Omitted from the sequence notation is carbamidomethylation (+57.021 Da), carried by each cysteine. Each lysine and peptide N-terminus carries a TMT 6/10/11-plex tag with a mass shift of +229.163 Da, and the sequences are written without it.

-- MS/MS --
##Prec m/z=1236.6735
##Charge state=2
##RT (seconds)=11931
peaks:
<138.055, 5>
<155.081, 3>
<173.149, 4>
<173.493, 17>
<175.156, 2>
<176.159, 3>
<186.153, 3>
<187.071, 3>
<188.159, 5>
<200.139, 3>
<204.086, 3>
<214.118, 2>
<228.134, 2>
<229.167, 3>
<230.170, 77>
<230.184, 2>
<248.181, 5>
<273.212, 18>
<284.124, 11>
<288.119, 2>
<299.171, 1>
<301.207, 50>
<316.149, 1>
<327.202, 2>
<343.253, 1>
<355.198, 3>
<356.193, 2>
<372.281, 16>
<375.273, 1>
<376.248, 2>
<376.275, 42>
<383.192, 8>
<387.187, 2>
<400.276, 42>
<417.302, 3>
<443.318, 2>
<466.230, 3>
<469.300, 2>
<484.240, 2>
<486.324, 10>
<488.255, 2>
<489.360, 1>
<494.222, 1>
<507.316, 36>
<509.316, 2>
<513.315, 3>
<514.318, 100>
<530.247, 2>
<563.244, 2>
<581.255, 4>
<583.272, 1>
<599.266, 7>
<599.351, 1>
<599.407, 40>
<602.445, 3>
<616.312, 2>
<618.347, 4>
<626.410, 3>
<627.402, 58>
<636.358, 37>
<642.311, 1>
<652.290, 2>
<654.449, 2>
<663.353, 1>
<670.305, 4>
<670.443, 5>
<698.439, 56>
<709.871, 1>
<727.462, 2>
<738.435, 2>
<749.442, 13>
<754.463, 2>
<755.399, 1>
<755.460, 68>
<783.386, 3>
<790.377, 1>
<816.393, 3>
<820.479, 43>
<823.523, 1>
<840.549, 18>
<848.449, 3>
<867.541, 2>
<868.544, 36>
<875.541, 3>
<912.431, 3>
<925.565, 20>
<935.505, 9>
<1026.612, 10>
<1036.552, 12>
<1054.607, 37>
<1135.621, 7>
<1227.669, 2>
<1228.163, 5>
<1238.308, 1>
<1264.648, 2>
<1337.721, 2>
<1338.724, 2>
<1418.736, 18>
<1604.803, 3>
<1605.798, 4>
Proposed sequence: AVNIAGIGEPGEVTDAIEMK
Confidence in the match: 99%
Other contenders: n/a
Modified residues: only the fixed ones
Molecular formula: C102[13C]8H184N24[15N]2O35S
Theoretical neutral mass: 2471.3347 Da
Matched intensity: 88%
Labelled peaks:
y1 +K	376.275
y2 +M	507.316
y3 +E	636.358
y4 +I	749.442
y5 +A	820.479
y6 +D	935.505
y7 +T	1036.552
y8 +V	1135.621
y11 +PGE	1418.736
y11²⁺	709.871
y13 +GE	1604.803
b1 +A	301.207
b2 +V	400.276
b3 +N	514.318
b4 +I	627.402
b5 +A	698.439
b6 +G	755.460
b7 +I	868.544
b8 +G	925.565
b9 +E	1054.607
b12 +PGE	1337.721
y3-H2O	618.347
b6-NH3	738.435
a1	273.212
a2	372.281
a3	486.324
a4	599.407
a5	670.443
a6	727.462
a7	840.549
a9	1026.612
precursor-H2O²⁺	1227.669
precursor-NH3²⁺	1228.163
int. PG	155.081
int. GE	187.071
int. NI-CO	200.139
int. VN	214.118
int. NI	228.134
int. GEP	284.124
int. TDA	288.119
int. NIA	299.171
int. VTD	316.149
int. VNI	327.202
int. NIAG	356.193
int. PGEV	383.192
int. GEVT	387.187
int. PGEVT	484.240
int. PGEVTD	599.266
cleaved tag	230.170
b12 M+1	1338.724
y13 M+1	1605.798

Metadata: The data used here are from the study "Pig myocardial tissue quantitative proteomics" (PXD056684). The specimen is from Sus scrofa domesticus. Sample details: strain: Large White; material: myocardial tissue. The proteins were cleaved with trypsin. Instrument: Orbitrap Fusion (fragmentation by HCD).